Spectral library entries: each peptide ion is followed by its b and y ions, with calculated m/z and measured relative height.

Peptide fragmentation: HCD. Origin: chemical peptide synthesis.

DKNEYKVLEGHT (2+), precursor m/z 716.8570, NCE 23
(120.07) 39 (y1)
(244.13) 1245 (b2)
(257.12) 875 (y2)
(314.15) 2148 (y3)
(358.17) 450 (b3)
(443.19) 1200 (y4)
(487.21) 1191 (b4)
(538.27) 98 (y9(2+))
(556.27) 1387 (y5)
(595.30) 2239 (y10(2+))
(650.28) 598 (b5)
(655.34) 1339 (y6)
(657.33) 10000 (b11(2+))
(659.34) 4983 (y11(2+))
(778.37) 708 (b6)
(783.44) 1082 (y7)
(877.44) 826 (b7)
(946.50) 1392 (y8)
(990.53) 682 (b8)
(1075.54) 603 (y9)
(1119.57) 1049 (b9)
(1176.59) 379 (b10)
(1189.58) 948 (y10)

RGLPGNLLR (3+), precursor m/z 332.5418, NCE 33
(175.12) 10000 (y1)
(214.13) 1527 (b2)
(288.20) 4033 (y2)
(327.21) 7500 (b3)
(401.29) 2717 (y3)
(481.29) 1892 (b5)
(515.33) 980 (y4)
(572.35) 984 (y5)
(595.33) 1140 (b6)

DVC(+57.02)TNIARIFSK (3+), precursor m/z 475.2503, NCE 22
(147.11) 47 (y1)
(215.10) 1335 (b2)
(234.14) 88 (y2)
(325.70) 20 (y5(2+))
(361.22) 68 (y6(2+))
(375.13) 180 (b3)
(381.21) 37 (y3)
(417.76) 46 (y7(2+))
(465.73) 13 (b8(2+))
(474.78) 356 (y8(2+))
(476.18) 10 (b4)
(494.30) 23 (y4)
(525.31) 1724 (y9(2+))
(605.32) 10000 (y10(2+))
(650.40) 12 (y5)
(654.86) 32 (y11(2+))
(703.31) 5 (b6)
(721.44) 53 (y6)
(948.56) 30 (y8)
(1049.61) 4 (y9)

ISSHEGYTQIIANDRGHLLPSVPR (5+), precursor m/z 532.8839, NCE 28
(175.12) 99 (y1)
(201.12) 605 (b2)
(272.17) 442 (y2)
(278.17) 5596 (y5(2+))
(334.71) 264 (y6(2+))
(371.24) 289 (y3)
(387.67) 58 (b7(2+))
(438.20) 410 (b8(2+))
(458.27) 1179 (y4)
(477.93) 92 (y13(3+))
(502.23) 772 (b9(2+))
(515.63) 1113 (y14(3+))
(553.32) 1144 (y15(3+))
(555.32) 10000 (y5)
(558.77) 353 (b10(2+))
(566.34) 166 (y10(2+))
(596.01) 269 (y16(3+))
(611.28) 233 (b6)
(615.31) 197 (b11(2+))
(623.85) 98 (y11(2+))
(627.31) 2957 (b17(3+))
(629.69) 238 (y17(3+))
(665.00) 1127 (b18(3+))
(668.41) 419 (y6)
(680.88) 472 (y12(2+))
(702.70) 82 (b19(3+))
(703.05) 194 (y19(3+))
(716.39) 2196 (y13(2+))
(765.37) 172 (b14(2+))
(772.94) 1637 (y14(2+))
(774.34) 605 (b7)
(781.49) 127 (y7)
(829.48) 482 (y15(2+))
(871.93) 144 (b16(2+))
(875.39) 282 (b8)
(940.46) 759 (b17(2+))
(997.00) 148 (b18(2+))
(1003.45) 614 (b9)
(1116.53) 106 (b10)

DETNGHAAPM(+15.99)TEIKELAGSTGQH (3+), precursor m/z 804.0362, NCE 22
(156.08) 10000 (y1)
(245.08) 868 (b2)
(341.16) 1349 (y3)
(514.26) 2089 (y10(2+))
(570.80) 4060 (y11(2+))
(586.26) 3706 (y6)
(654.25) 2520 (b6)
(657.30) 4426 (y7)
(692.30) 1229 (b13(2+))
(725.28) 1571 (b7)
(770.38) 2896 (y8)
(796.32) 4495 (b8)
(807.89) 4521 (y15(2+))
(820.86) 3318 (b15(2+))
(843.41) 3960 (y16(2+))
(877.41) 4980 (b16(2+))
(878.93) 4597 (y17(2+))
(899.42) 3696 (y9)
(912.93) 4202 (b17(2+))
(941.44) 1680 (b18(2+))
(947.46) 1937 (y18(2+))
(975.97) 1454 (y19(2+))
(1027.52) 1130 (y10)
(1035.48) 1117 (b20(2+))
(1128.02) 5229 (b22(2+))
(1270.50) 1653 (b12)

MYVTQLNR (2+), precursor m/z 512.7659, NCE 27
(175.12) 251 (y1)
(265.66) 32 (y4(2+))
(289.16) 526 (y2)
(295.11) 5396 (b2)
(316.18) 168 (y5(2+))
(365.71) 206 (y6(2+))
(394.18) 936 (b3)
(402.25) 861 (y3)
(447.25) 211 (y7(2+))
(495.23) 235 (b4)
(530.30) 1465 (y4)
(623.29) 45 (b5)
(631.35) 7808 (y5)
(730.42) 10000 (y6)
(736.37) 35 (b6)
(893.48) 2593 (y7)

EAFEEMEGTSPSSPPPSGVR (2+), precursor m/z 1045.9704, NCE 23
(175.12) 731 (y1)
(201.09) 59 (b2)
(274.19) 190 (y2)
(331.21) 419 (y3)
(348.16) 159 (b3)
(418.24) 63 (y4)
(477.20) 250 (b4)
(515.29) 399 (y5)
(606.24) 648 (b5)
(612.35) 1004 (y6)
(709.40) 10000 (y7)
(737.28) 930 (b6)
(743.35) 100 (y15(2+))
(796.43) 1036 (y8)
(807.88) 90 (y16(2+))
(866.32) 1621 (b7)
(872.40) 96 (y17(2+))
(883.46) 175 (y9)
(923.35) 568 (b8)
(945.93) 381 (y18(2+))
(980.52) 7129 (y10)
(1024.39) 1993 (b9)
(1067.55) 3057 (y11)
(1111.42) 1907 (b10)
(1168.60) 749 (y12)
(1225.62) 2252 (y13)
(1295.51) 264 (b12)
(1354.66) 963 (y14)
(1382.54) 1686 (b13)
(1485.70) 379 (y15)
(1614.74) 90 (y16)

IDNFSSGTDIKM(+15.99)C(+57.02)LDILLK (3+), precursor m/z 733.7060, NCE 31
(147.11) 8076 (y1)
(229.12) 8408 (b2)
(260.20) 6836 (y2)
(343.16) 7456 (b3)
(373.28) 3059 (y3)
(486.36) 1542 (y4)
(490.23) 1736 (b4)
(575.32) 3708 (y9(2+))
(768.41) 3679 (y13(2+))
(811.93) 3877 (y14(2+))
(855.44) 10000 (y15(2+))
(874.51) 2954 (y7)
(928.98) 2791 (y16(2+))
(986.00) 2764 (y17(2+))
(1021.54) 2734 (y8)
(1043.51) 4338 (y18(2+))
(1149.64) 4485 (y9)

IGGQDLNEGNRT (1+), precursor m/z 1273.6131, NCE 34
(171.11) 112 (b2)
(228.13) 287 (b3)
(276.17) 479 (y2)
(356.19) 383 (b4)
(390.21) 154 (y3)
(447.23) 4797 (y4)
(471.22) 1661 (b5)
(576.27) 760 (y5)
(584.30) 255 (b6)
(690.32) 778 (y6)
(698.35) 323 (b7)
(803.40) 10000 (y7)
(827.39) 499 (b8)
(918.43) 583 (y8)
(998.45) 268 (b10)
(1103.51) 473 (y10)
(1154.55) 1666 (b11)
(1160.53) 354 (y11)